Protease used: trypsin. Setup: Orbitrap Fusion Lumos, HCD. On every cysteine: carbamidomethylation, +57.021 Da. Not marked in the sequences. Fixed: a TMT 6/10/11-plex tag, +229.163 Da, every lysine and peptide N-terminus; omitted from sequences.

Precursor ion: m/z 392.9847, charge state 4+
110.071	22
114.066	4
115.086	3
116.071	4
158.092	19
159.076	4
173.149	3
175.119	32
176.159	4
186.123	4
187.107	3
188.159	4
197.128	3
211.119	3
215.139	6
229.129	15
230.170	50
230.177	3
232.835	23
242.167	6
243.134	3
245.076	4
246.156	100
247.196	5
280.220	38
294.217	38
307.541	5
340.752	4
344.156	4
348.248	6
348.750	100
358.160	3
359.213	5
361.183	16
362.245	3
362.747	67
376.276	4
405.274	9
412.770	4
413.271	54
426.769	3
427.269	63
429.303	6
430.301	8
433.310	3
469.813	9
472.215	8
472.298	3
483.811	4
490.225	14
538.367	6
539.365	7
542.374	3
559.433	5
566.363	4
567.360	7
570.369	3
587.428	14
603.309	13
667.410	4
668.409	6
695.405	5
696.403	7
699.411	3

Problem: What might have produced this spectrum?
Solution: KHELLEDAR
Confidence: 0.99
Not ruled out: none close

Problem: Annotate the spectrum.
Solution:
175.12  y1
246.16  y2
361.18  y3
490.23  y4
603.31  y5
587.43  b1
294.22  b1++
362.75  b2++
242.17  b2+++
427.27  b3++
483.81  b4++
158.09  y1-NH3
229.13  y2-NH3
344.16  y3-NH3
472.22  y4-H2O
559.43  a1
215.14  internal EL-CO
243.13  internal EL
245.08  internal ED
358.16  internal LED
110.07  immonium H
230.17  intact tag

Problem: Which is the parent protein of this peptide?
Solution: SAM domain-containing protein (A0A4X1SHY6), residues 861 to 869 (other genes whose proteins hold it: 3).

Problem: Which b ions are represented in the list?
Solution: b1, b2, b3 and b4.

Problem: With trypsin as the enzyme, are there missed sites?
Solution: 1: after K1.